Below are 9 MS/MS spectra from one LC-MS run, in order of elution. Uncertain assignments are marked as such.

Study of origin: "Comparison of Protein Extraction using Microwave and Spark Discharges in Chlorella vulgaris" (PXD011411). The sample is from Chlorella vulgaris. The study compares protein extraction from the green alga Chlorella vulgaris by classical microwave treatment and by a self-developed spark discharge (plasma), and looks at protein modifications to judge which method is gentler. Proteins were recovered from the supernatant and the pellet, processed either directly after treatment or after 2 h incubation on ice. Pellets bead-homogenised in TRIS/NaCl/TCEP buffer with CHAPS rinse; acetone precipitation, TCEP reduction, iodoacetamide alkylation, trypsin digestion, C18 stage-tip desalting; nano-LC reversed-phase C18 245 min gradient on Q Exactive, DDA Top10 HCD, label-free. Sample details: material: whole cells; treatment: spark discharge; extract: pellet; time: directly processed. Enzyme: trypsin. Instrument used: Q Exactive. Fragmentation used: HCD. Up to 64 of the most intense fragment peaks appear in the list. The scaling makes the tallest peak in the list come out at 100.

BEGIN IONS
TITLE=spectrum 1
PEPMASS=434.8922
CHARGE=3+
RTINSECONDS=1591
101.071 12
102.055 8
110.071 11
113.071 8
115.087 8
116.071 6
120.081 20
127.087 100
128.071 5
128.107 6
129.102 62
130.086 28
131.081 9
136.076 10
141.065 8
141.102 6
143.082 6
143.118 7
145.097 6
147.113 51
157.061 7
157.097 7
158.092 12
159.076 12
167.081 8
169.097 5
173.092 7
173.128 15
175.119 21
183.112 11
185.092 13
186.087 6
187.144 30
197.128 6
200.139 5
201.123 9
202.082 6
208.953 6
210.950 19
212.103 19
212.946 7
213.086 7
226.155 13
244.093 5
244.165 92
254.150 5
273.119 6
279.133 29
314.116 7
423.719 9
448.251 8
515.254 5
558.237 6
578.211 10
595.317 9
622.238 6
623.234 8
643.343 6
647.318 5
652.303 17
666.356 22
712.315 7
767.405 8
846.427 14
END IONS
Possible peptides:
1. ASNALGDAKD[+57.0215]GVK, 0.15
2. ASNALGD[+57.0215]AKDGVK, 0.10
3. ASNALGDAK[+57.0215]DGVK, 0.10
Same sequence; the site is what is uncertain.
Assigned peaks for the first candidate: 129.102 y1-H2O | 147.113 y1 | 130.086 y1-NH3 | 846.427 y8 | 159.076 b2 | 131.081 a2 | 423.719 y8++ | 141.065 b2-H2O | 273.119 b3

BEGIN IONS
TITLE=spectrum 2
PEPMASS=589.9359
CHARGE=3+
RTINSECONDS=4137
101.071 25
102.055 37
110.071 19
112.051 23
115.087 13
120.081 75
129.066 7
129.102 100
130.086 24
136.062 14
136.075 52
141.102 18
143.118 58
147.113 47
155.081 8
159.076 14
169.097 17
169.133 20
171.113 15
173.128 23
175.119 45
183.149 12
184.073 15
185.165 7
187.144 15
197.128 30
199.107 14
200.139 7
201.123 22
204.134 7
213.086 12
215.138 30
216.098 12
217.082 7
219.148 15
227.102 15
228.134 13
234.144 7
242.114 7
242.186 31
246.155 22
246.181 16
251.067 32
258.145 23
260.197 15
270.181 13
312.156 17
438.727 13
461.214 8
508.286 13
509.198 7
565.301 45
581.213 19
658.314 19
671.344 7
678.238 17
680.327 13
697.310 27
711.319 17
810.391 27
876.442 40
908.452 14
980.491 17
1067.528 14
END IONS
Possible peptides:
1. QSEGM[+15.9949]EAAAPVDPFSSK at M+1, 0.90
Mods: oxidation on M5
Taxon: Chlorella vulgaris
Assigned peaks: 129.102 y1-H2O | 120.081 imm F | 147.113 y1 | 565.301 y5 | 876.442 y8 | 102.055 imm E | 101.071 a1 | 130.086 y1-NH3 | 678.238 b6 | 312.156 internal PVD | 438.727 y8++ | 680.327 y6 | 216.098 b2 | 234.144 y2

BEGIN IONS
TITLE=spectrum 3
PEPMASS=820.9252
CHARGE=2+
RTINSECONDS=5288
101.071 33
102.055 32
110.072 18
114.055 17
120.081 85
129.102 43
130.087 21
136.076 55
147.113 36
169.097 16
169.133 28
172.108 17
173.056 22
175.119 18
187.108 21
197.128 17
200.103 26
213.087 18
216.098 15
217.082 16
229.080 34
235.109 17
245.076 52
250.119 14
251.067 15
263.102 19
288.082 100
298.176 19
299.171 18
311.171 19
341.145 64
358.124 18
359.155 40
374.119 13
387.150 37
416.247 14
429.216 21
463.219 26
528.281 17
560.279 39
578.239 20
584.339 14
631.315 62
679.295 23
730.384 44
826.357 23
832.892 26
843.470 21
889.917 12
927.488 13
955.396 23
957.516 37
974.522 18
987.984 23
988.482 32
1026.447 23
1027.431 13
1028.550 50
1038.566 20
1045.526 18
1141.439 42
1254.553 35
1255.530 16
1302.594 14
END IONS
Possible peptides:
1. ASPDQLANLVAGPSGSR at M+1, 0.90
Mods: none
Taxon: Chlorella vulgaris
Assigned peaks: 631.315 y7 | 1028.550 y11 | 730.384 y8 | 560.279 y6 | 957.516 y10 | 101.071 imm Q | 843.470 y9 | 175.119 y1

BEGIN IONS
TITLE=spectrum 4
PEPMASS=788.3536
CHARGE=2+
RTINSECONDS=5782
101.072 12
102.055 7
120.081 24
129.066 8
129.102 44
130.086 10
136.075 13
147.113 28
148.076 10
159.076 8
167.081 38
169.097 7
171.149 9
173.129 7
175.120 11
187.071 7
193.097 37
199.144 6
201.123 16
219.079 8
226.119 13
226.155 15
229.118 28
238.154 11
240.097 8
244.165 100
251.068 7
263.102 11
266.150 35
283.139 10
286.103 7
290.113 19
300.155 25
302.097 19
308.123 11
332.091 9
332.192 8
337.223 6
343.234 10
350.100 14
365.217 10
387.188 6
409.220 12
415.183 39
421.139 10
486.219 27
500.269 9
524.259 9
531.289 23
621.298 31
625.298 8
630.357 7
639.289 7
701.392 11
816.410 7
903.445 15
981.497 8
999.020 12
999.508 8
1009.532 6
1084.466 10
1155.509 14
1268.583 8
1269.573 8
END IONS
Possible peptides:
1. [+57.0215]-YSLAASTADDWYR, 0.40
Assigned peaks: 193.097 a1 | 290.113 b2-H2O | 1155.509 y10 | 136.075 imm Y | 175.120 y1 | 308.123 b2 | 1084.466 y9 | 524.259 y3 | 1268.583 y11 | 639.289 y4

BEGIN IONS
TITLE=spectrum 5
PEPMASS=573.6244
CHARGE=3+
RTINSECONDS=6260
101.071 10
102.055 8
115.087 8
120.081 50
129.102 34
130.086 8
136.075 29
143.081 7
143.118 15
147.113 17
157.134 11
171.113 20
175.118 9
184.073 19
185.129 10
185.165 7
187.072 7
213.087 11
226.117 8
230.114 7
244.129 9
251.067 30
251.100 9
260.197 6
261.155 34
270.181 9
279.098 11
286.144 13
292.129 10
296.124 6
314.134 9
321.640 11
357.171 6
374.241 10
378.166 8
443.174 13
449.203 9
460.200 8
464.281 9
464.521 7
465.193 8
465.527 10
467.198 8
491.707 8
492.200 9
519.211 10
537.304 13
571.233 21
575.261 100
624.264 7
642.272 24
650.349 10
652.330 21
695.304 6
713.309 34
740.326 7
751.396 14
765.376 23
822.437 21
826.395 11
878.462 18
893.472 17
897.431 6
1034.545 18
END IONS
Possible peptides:
1. ELC[+57.0215]APWGTIVAMKDK, 0.20
2. QAAPPQERKQEQH[+15.9949]R, 0.15
The evidence is split between these peptides.
Assigned peaks for the first candidate: 129.102 y1-H2O | 147.113 y1 | 650.349 y12-NH3++ | 244.129 y2-H2O | 130.086 y1-NH3 | 102.055 a1

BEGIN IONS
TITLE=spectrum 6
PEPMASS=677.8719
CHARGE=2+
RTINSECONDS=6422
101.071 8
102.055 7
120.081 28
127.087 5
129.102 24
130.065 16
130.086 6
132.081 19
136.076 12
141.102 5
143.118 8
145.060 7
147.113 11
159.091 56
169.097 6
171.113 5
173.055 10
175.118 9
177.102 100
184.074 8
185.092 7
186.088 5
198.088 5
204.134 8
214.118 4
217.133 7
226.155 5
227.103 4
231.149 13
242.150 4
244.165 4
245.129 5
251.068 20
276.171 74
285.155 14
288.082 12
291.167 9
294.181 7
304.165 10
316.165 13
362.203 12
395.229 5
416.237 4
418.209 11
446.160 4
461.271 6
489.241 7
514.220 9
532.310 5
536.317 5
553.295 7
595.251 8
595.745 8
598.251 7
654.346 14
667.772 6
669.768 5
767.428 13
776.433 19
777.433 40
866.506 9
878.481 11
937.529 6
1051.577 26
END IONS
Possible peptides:
1. [+57.0215]-FVNAVITGTTFK, 0.70
Assigned peaks: 177.102 a1 | 276.171 a2 | 120.081 imm F | 1051.577 y10 | 129.102 y1-H2O | 654.346 y6 | 285.155 internal VNA | 767.428 y7 | 147.113 y1 | 418.209 b3 | 304.165 b2 | 866.506 y8 | 143.118 internal AV-CO | 553.295 y5 | 489.241 b4 | 294.181 y2 | 937.529 y9 | 130.086 y1-NH3 | 395.229 y3 | 186.088 internal NA | 171.113 internal AV | 214.118 internal VN

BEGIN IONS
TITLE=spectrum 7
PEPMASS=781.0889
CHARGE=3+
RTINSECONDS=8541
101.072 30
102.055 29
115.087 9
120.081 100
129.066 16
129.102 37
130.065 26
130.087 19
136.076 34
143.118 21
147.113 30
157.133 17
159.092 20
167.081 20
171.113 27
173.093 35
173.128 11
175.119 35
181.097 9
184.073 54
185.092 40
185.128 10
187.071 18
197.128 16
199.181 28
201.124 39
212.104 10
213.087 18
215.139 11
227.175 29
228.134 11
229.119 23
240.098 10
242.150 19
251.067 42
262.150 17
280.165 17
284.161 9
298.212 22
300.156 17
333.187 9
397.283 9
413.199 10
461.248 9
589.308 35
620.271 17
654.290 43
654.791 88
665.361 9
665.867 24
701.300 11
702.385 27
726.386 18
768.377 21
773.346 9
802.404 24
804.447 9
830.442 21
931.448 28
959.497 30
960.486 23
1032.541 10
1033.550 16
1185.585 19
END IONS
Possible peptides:
1. LIAVVQEESGELLEQLQQASR at M+1, 0.99
Mods: none
Taxon: Chlorella vulgaris
Assigned peaks: 589.308 y5 | 175.119 y1 | 101.072 imm Q | 959.497 y8 | 102.055 imm E | 227.175 b2 | 199.181 a2 | 702.385 y6 | 298.212 b3 | 830.442 y7 | 262.150 y2 | 461.248 y4 | 333.187 y3 | 397.283 b4

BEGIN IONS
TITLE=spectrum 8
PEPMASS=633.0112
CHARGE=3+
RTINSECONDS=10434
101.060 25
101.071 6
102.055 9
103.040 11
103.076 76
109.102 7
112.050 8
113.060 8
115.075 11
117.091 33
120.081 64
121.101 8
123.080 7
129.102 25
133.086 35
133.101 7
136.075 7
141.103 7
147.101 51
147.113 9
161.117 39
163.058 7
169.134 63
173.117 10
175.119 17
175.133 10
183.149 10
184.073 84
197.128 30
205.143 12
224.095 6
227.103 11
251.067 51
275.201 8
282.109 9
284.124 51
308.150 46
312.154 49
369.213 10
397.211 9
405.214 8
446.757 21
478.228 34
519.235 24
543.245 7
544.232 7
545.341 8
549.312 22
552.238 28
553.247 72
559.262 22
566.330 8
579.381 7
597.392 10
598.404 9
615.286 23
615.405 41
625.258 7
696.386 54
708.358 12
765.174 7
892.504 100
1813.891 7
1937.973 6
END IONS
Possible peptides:
1. [+26.0157]-EAGLPVDPSIPVFGFIGR, 0.85
Mods: an acetaldehyde adduct on the N-terminus
Taxon: Chlorella vulgaris
Assigned peaks: 892.504 y8 | 120.081 imm F | 696.386 y6 | 284.124 b3 | 312.154 internal PVD | 549.312 y5 | 446.757 y8++ | 175.119 y1 | 708.358 b7 | 227.103 b2 | 369.213 a4 | 173.117 y3++ | 397.211 b4 | 102.055 imm E

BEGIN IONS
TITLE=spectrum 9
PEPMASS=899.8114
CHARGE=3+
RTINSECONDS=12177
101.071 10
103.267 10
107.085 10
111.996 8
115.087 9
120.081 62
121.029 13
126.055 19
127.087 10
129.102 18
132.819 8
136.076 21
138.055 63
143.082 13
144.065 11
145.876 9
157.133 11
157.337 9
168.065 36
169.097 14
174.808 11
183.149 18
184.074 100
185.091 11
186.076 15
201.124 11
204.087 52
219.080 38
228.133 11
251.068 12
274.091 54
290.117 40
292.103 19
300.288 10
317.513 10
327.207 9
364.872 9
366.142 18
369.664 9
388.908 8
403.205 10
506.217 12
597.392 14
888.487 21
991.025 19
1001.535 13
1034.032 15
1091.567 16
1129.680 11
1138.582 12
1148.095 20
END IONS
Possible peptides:
1. SMAILN[+0.9840]SFIADQFEKIATAAAQLSR, 0.25
2. SMAILNSFIADQFEKIATAAAQLSR at M+1, 0.20
3. SMAILNSFIADQ[+0.9840]FEKIATAAAQLSR, 0.20
Either deamidation, or the instrument picked a heavier isotope.
Assigned peaks for the first candidate: 120.081 imm F | 290.117 b3 | 219.080 b2 | 888.487 y9 | 1148.095 y21++ | 1091.567 y20++ | 1034.032 y19++ | 1129.680 y11 | 403.205 b4 | 101.071 imm Q